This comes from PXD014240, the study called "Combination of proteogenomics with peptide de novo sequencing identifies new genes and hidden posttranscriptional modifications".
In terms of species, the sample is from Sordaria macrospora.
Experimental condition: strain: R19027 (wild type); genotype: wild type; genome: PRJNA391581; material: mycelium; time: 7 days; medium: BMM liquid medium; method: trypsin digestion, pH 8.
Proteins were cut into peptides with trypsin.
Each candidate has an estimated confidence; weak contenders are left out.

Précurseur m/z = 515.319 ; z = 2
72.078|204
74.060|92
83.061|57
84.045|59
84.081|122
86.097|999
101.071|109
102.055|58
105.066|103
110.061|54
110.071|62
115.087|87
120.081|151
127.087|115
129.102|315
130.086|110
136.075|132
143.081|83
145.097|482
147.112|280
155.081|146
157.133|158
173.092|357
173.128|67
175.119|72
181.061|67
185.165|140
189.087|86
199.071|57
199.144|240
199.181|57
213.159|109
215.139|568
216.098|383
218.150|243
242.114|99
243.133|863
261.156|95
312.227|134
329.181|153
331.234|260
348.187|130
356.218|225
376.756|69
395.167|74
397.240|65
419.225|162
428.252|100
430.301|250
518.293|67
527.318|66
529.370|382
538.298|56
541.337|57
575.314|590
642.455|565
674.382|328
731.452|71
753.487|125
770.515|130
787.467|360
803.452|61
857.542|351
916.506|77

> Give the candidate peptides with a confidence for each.
ATSQLVVLAK
Confidence: 99%

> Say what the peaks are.
74.06 is imm T, 84.05 is imm Q-NH3, 84.08 is imm K-NH3, 86.10 is imm L/I, 101.07 is imm Q, 129.10 is y1-H2O, 130.09 is y1-NH3, 145.10 is a2, 147.11 is y1, 155.08 is b2-H2O, 173.09 is b2, 185.17 is int(LV-CO), 189.09 is int(TS), 199.14 is int(VV), 213.16 is int(LV), 216.10 is int(SQ), 218.15 is y2, 242.11 is b3-H2O, 312.23 is int(LVV), 329.18 is int(SQL), 331.23 is y3, 428.25 is int(SQLV), 430.30 is y4, 529.37 is y5, 642.46 is y6, 753.49 is y7-NH3, 770.52 is y7, 857.54 is y8

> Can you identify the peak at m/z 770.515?
m/z 770.515, ion y7, the last 7 residues (QLVVLAK), charge 1+.

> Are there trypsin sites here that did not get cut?
It has none.